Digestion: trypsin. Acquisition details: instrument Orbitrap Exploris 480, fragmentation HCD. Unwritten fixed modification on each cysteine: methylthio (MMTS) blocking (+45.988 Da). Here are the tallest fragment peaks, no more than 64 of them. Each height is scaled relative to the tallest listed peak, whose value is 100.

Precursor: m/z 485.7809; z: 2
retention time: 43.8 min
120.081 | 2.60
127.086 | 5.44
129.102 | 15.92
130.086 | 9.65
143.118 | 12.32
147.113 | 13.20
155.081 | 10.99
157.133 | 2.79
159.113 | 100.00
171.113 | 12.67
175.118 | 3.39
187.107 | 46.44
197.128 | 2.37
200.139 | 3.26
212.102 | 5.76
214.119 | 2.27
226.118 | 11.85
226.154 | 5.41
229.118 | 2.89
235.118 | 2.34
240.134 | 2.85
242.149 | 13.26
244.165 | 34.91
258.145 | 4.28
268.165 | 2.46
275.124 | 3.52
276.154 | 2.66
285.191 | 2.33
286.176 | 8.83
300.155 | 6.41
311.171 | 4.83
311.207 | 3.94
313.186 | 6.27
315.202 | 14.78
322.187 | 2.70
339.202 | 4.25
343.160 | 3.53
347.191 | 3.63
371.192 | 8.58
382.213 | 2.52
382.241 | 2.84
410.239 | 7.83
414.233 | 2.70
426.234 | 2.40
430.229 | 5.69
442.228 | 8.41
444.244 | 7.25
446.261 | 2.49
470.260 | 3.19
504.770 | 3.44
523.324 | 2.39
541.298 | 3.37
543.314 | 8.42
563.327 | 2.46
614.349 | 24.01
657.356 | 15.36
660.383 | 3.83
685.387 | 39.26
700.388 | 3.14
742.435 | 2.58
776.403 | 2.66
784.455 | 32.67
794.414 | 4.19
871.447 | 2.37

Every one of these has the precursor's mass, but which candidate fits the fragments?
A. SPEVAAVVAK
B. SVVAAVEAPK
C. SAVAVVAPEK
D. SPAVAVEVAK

The answer is B.

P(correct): 99%
Annotated peaks: 147.113: y1+, 244.165: y2+, 315.202: y3+, 444.244: y4+, 543.314: y5+, 614.349: y6+, 685.387: y7+, 784.455: y8+, 187.107: b2+, 286.176: b3+, 129.102: y1-H2O+, 130.086: y1-NH3+, 226.154: y2-H2O+, 426.234: y4-H2O+, 268.165: b3-H2O+, 339.202: b4-H2O+, 410.239: b5-H2O+, 159.113: a2+, 143.118: VA-CO internal, 171.113: VA internal, 229.118: VE internal, 242.149: VAA internal, 300.155: AVE internal, 371.192: AAVE internal